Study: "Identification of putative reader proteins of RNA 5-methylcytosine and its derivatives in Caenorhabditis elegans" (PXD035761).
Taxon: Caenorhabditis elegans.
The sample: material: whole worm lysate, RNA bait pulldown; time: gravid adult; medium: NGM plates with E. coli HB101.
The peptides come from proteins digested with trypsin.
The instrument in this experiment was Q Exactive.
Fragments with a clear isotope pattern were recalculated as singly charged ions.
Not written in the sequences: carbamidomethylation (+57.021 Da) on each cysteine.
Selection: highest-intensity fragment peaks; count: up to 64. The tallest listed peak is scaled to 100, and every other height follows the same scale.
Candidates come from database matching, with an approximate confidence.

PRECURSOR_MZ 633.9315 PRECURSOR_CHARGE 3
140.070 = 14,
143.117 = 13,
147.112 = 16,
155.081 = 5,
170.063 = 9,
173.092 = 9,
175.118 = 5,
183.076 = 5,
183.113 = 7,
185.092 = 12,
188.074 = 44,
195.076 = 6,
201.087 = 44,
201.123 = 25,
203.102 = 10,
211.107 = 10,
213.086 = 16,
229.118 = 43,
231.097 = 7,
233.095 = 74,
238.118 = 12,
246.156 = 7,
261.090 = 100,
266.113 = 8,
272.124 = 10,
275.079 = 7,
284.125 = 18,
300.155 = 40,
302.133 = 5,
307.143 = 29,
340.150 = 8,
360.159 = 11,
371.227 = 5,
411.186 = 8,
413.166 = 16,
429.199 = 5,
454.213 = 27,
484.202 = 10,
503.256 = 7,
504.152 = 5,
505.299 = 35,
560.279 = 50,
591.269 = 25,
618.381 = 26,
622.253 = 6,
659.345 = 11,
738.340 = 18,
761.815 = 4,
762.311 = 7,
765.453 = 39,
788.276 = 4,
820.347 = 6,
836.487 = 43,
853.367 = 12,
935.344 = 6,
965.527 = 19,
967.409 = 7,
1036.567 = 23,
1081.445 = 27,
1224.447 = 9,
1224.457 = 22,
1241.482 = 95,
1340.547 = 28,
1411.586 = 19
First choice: MEVEAVCNNDFHFCK - 0.99
PTMs: only the fixed ones; Elemental formula: C80H118N22O26S3; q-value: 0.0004; Protein match: Vitellogenin-6 (vit-6, P18948); Organism: Caenorhabditis elegans; Order taken from the database: M1-E2
Ion assignments:
y(1): 147.112
y(2): 307.143
y(3): 454.213
y(4): 591.269
y(5): 738.340
y(6): 853.367
y(7): 967.409
y(7)++: 484.202
y(8): 1081.445
y(9): 1241.482
y(10): 1340.547
y(11): 1411.586
y(13)++: 820.347
b(2): 261.090
b(3): 360.159
y(9)-NH3: 1224.457
y(12)-H2O++: 761.815
y(12)-NH3++: 762.311
a(2): 233.095
int. EA-CO: 173.092
int. EA-H2O: 183.076
int. EA: 201.087
int. EV-CO: 201.123
int. EV-H2O: 211.107
int. EV: 229.118
int. CN: 275.079
int. VEA: 300.155
int. EVEA: 429.199
int. CNND: 504.152